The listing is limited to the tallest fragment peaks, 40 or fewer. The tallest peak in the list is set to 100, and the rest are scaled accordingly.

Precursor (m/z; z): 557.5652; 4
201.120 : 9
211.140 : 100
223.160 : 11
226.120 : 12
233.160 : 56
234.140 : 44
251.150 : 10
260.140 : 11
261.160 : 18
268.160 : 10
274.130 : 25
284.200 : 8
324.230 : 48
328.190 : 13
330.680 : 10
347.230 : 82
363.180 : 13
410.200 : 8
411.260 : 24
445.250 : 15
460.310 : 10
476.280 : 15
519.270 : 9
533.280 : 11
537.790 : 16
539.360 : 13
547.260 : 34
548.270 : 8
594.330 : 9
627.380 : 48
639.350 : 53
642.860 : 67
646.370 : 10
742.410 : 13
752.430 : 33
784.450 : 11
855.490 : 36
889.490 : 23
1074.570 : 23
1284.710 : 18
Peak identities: y_11++ at 642.860, y_5 at 639.350, LPI internal at 324.230, b_5 at 547.260, y_6 at 752.430, b_5++ at 274.130, y_7 at 889.490, y_9 at 1074.570, y_11 at 1284.710, y_9++ at 537.790, y_4 at 476.280, y_7++ at 445.250, PQH internal at 363.180, PIGQH internal at 533.280, y_14++ at 784.450, PQHILG internal at 646.370, b_6++ at 330.680, a_5 at 519.270, y_10++ at 594.330, b_4 at 410.200
Putative peptide: PSPQHILGLPIGQHIYLSTR
Confidence in the match: secure
Alternative assignments: none close
Modified residues: none
Formula: C102H163N29O27
Precursor error: +2.0 ppm
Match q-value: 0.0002
Species: Rattus norvegicus
Precursor neutral mass: 2226.232 Da
Specificity: one end was not made by the enzyme

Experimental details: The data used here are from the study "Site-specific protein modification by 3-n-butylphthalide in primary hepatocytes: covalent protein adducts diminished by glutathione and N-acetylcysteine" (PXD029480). The sample was taken from Rattus norvegicus. The study compares the hepatotoxicity of 3-n-butylphthalide and its major metabolites in primary human and rat hepatocytes, and maps covalent protein adducts formed by the reactive metabolite 3-OH-NBP. It also tests whether glutathione or N-acetylcysteine reduces these adducts. The single deposited run appears to be a control sample from rat hepatocytes. The protease used was trypsin. Instrument | Q Exactive HF-X.